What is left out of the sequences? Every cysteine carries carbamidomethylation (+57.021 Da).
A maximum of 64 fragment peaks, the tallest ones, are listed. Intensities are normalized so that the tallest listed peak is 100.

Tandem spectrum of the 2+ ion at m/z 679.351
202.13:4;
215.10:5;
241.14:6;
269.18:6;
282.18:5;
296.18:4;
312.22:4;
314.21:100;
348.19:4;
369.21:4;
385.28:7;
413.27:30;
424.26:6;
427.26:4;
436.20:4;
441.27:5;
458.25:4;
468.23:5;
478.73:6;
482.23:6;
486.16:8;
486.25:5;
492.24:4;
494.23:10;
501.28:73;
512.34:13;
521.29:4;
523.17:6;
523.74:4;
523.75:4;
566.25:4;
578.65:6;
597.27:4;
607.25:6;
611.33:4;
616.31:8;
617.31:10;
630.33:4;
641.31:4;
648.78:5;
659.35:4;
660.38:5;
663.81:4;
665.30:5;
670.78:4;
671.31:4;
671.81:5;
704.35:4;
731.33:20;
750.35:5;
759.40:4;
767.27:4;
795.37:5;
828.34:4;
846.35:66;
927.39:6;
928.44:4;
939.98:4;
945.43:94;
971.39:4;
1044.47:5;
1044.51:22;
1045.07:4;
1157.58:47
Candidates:
1. TVLVVDDDPTQR (99%)
Modifications: none | Share of listed intensity explained: 63% | Bond coverage: 7 of 11 | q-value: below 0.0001 | Source protein: DNA-binding transcriptional regulator NtrC (tacA, A0A0H3CC96) | Residues: 4-15 | Species: Caulobacter vibrioides | Order not fixed by the main ion series: T1-V2, P9-R12
Annotation: 314.21 [b3], 945.43 [y8], 501.28 [y4], 846.35 [y7], 1157.58 [y10], 413.27 [b4], 731.33 [y6], 512.34 [b5], 616.31 [y5], 385.28 [a4], 427.26 [internal LVVD], 828.34 [y7-H2O]

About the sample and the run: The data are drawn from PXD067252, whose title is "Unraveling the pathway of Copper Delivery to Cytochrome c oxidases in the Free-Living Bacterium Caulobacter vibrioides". Biological source: Caulobacter vibrioides NA1000. The protein sample was treated with trypsin for digestion. What were the spectra measured on? timsTOF Pro.